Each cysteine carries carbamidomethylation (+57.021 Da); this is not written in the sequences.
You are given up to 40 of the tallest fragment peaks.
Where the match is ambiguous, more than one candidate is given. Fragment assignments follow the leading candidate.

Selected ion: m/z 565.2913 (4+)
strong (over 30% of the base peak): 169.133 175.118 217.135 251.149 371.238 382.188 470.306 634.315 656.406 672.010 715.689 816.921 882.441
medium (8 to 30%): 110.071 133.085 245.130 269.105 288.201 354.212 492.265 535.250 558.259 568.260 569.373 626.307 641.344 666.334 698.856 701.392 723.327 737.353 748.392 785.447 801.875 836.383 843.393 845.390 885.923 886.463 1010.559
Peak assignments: immonium H (110.07), y1 (175.12), a2 (217.14), b2 (245.13), internal LH (251.15), internal HM (269.11), y3-NH3 (354.21), y3 (371.24), b6^2 (382.19), y4 (470.31), y5 (569.37), b5 (626.31), y16^3 (634.32), y11^2 (641.34), y6 (656.41), y17^3 (672.01), y12^2 (698.86), y18^3 (715.69), b12^2 (737.35), y13^2 (748.39), y7 (785.45), b13^2 (801.88), y14^2 (816.92), b14-H2O^2 (836.38), b14^2 (845.39), y15^2 (882.44), b15-H2O^2 (885.92), y9 (1010.56)
Candidates:
#1 LMLHMHVDRDPQESVVPVR (prob. 0.99)
Precursor error: -4.4 ppm | Backbone bonds with an ion: 15 of 18 | Source protein: Inositol 1,4,5-trisphosphate-gated calcium channel ITPR2 (ITPR2, Q14571) | Position in protein: 781-799 | Residues the ladder does not order: R9-D10, P11-Q12, P17-V18

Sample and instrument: The sample was sourced from Homo sapiens. Proteins were digested with trypsin. Method used for fragmentation: HCD.